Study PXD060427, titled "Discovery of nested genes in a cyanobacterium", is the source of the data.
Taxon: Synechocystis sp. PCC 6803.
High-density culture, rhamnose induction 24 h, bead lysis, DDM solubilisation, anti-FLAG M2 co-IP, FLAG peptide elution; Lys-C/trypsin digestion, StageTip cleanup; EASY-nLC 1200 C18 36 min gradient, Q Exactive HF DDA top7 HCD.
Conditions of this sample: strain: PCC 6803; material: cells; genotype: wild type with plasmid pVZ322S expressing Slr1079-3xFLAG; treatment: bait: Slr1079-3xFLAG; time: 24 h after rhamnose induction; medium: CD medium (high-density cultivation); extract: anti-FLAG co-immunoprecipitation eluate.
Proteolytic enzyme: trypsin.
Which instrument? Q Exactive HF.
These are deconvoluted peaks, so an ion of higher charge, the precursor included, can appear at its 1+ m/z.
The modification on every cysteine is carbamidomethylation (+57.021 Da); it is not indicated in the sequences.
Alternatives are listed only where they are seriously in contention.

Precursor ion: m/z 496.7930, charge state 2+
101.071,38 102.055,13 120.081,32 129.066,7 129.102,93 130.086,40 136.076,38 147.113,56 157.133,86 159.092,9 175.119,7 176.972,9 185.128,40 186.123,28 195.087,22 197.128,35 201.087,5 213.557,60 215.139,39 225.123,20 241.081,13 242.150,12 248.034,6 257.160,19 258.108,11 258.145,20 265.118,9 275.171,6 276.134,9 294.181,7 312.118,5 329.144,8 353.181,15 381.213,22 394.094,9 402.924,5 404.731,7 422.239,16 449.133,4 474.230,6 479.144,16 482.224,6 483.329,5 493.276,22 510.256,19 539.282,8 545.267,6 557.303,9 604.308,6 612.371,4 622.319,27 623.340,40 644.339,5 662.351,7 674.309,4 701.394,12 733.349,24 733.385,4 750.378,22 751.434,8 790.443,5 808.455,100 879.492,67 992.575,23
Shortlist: {"LAGKIESFK": 0.99}
Formula: C46H77N11O13
Explained intensity: 58%
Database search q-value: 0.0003
Taxon: Synechocystis sp.
Marked peaks: {"147.113": "y1", "294.181": "y2", "381.213": "y3", "510.256": "y4", "623.340": "y5", "751.434": "y6", "808.455": "y7", "404.731": "y7²⁺", "879.492": "y8", "185.128": "b2", "242.150": "b3", "483.329": "b5", "612.371": "b6", "129.102": "y1-H2O", "130.086": "y1-NH3", "790.443": "y7-H2O", "157.133": "a2", "992.575": "precursor", "101.071": "int AG-CO", "129.066": "int AG", "186.123": "int GK", "257.160": "int AGK", "102.055": "imm. E", "120.081": "imm. F"}